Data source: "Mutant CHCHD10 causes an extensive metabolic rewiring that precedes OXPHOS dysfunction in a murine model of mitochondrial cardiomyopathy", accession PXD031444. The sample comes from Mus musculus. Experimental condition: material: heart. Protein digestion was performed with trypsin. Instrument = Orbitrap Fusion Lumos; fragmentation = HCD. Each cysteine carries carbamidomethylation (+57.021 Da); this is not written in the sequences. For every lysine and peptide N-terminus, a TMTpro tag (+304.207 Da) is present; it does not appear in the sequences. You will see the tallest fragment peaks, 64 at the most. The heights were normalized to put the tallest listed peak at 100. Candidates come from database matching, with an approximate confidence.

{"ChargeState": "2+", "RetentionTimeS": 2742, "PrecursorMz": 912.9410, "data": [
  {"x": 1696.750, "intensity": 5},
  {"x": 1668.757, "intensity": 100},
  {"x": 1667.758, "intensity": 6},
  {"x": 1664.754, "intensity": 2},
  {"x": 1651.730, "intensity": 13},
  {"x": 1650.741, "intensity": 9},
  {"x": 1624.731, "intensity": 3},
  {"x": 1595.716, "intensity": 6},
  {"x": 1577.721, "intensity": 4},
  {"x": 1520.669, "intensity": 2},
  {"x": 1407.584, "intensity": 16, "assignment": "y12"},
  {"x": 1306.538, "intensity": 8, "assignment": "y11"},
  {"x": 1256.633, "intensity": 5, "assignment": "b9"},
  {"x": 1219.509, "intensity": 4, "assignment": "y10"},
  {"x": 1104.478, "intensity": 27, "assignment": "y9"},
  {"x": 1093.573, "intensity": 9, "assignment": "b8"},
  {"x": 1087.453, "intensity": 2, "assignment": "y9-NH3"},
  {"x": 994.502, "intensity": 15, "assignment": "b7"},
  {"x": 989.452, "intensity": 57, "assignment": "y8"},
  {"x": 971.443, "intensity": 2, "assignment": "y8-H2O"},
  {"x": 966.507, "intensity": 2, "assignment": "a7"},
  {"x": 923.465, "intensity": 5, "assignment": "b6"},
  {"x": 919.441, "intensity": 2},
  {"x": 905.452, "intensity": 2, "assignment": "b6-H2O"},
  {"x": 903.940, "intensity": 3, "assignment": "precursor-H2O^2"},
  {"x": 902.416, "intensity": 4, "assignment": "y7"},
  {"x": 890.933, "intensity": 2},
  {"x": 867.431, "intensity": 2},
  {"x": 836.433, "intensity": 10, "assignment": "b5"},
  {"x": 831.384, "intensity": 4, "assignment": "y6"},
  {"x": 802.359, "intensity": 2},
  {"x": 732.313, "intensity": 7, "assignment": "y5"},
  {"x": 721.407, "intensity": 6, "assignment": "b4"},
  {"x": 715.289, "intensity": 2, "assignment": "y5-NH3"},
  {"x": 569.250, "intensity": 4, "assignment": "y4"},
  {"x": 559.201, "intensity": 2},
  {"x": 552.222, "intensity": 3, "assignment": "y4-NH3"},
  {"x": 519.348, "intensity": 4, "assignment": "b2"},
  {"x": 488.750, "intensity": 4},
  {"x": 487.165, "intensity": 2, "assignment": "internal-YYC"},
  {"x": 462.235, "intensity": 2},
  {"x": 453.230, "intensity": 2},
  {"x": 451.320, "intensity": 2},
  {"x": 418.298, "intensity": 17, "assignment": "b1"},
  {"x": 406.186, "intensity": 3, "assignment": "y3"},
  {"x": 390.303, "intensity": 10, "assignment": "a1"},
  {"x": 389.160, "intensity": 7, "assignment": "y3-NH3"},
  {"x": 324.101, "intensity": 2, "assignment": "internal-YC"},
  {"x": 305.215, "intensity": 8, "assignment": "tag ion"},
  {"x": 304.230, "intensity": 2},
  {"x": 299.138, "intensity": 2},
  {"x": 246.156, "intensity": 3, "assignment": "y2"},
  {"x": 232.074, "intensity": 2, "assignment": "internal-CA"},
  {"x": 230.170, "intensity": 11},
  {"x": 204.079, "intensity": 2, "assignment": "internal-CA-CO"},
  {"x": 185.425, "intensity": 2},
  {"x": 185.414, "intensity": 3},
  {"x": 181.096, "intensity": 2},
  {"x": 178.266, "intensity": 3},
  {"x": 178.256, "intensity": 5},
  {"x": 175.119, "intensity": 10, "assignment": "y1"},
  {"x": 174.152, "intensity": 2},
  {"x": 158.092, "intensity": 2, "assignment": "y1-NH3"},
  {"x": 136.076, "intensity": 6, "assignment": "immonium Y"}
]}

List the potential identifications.
LTSDDSAVYYCAR (confidence 99%)

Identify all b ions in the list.
b1, b2, b4, b5, b6, b7, b8 and b9.

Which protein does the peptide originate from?
Immunoglobulin heavy variable 1-47 (Ighv1-47, A0A0A6YY41), residues 105 to 117 (not unique: other genes encoding it, 7).